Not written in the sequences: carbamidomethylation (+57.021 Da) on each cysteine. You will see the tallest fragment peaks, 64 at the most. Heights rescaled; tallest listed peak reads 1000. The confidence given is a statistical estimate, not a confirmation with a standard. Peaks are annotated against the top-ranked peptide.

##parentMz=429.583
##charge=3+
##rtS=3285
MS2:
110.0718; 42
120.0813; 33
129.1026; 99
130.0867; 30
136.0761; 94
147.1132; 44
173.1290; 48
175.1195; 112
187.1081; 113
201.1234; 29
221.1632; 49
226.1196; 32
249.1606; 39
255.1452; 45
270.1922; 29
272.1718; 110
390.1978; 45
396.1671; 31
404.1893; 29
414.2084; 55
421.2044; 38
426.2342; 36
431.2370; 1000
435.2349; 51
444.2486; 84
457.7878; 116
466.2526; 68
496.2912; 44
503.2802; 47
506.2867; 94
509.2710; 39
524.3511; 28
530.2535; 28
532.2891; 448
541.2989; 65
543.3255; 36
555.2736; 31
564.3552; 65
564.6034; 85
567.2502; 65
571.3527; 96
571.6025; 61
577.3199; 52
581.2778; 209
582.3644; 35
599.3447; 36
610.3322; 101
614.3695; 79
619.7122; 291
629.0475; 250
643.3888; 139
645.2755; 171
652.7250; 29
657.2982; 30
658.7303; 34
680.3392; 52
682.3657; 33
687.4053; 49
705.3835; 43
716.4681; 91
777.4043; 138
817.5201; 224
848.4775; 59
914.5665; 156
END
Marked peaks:
- y1, 147.1132
- y6, 716.4681
- y7, 817.5201
- y8, 914.5665
- y8^2, 457.7878
- y1-H2O, 129.1026
- y1-NH3, 130.0867
- a2, 187.1081
ID: DVGTPTLNTIKK, probability 90%
Mods: none
Elemental formula: C56H99N15O19
Intensity explained: 14%
Backbone bonds with an ion: 4 of 11
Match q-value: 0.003
Protein match: Serine/threonine-protein phosphatase (BN1205_000500, A0A125YM36)
Protein positions: 129-140
Protein's organism: Toxoplasma gondii
Order taken from the database: D1-T4, L7-K11

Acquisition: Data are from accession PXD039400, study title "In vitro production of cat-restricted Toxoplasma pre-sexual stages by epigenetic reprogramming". Organisms in this study: Homo sapiens and Toxoplasma gondii RH. Sample conditions: strain: RH AP2XII-1 mAID / AP2XI-2 mAID; material: infected human foreskin fibroblast cells; genotype: AP2XII-1 and AP2XI-2 conditional double knockdown (auxin-inducible degron); treatment: indole-3-acetic acid (AP2 depletion); time: 48 h; medium: DMEM with 10% fetal bovine serum. The proteins had been digested by trypsin. These spectra were measured on Q Exactive HF.